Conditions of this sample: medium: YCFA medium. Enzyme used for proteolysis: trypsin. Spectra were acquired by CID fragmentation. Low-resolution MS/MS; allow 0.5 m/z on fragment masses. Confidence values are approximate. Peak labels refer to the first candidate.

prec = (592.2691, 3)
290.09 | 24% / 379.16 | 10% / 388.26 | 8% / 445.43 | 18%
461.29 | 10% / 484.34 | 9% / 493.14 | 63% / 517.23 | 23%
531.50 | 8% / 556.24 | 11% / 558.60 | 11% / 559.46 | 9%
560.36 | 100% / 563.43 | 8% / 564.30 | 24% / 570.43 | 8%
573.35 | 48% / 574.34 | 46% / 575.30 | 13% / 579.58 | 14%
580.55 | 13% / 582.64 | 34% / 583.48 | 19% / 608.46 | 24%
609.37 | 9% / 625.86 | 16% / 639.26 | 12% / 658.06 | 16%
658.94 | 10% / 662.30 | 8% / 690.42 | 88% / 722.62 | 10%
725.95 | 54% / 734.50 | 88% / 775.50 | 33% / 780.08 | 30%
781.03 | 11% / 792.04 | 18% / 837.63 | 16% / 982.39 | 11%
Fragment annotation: 560.36 y10^2, 734.50 b14-H2O^2, 690.42 y12^2, 725.95 y13^2, 775.50 y6 or y14^2, 290.09 y2, 792.04 b15-H2O^2, 625.86 y11^2, 639.26 b6-NH3, 982.39 b10-H2O, 379.16 b4-NH3, 484.34 y13^3, 662.30 y5, 531.50 y9^2
Match: QPVAEMGGDDIEKDDR - near certain
Modifications: none
Intensity explained: 49%
Bonds covered: 7 of 15
Source protein: DUF3160 domain-containing protein (SAMN02745229_03167, A0A1M6BJ46)
Location: 544-559
Taxon: Butyrivibrio fibrisolvens